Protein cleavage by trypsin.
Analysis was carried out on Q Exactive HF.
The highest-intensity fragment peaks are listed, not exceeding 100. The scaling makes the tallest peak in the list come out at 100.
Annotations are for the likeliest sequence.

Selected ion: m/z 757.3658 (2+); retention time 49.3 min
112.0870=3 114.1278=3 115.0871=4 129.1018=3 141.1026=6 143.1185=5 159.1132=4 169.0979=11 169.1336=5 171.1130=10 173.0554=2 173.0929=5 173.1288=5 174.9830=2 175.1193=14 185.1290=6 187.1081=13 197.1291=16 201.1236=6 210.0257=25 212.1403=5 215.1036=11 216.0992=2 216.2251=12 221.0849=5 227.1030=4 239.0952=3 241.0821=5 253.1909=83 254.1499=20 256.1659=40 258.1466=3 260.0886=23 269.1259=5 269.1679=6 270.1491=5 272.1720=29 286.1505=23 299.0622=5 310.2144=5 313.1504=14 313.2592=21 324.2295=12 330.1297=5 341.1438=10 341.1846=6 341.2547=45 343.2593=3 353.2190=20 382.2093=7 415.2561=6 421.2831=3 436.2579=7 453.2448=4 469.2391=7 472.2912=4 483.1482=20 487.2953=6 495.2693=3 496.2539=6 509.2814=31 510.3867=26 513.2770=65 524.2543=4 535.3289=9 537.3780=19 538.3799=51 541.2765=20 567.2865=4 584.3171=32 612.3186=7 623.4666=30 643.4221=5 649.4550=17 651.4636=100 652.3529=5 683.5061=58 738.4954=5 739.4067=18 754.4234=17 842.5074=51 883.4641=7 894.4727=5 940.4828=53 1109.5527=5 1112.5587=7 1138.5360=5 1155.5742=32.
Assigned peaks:
175.1193  y1
272.1720  y2
513.2770  y5
584.3171  y6
754.4234  y8
883.4641  y9
940.4828  y10
1155.5742  y12
173.0554  b2
260.0886  b3
495.2693  y5-H2O
496.2539  y5-NH3
567.2865  y6-NH3
1138.5360  y12-NH3
341.1438  b4-H2O
313.1504  internal APGS
112.0870  Imm-R-NH3
What it could be:
* GDSVSQGT[+27.9949]GLAPGSPR [90%]
Molecular formula: C61H100N20O25
Calculated mass: 1512.7168 Da
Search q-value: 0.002
Precursor neutral mass: 1512.717 Da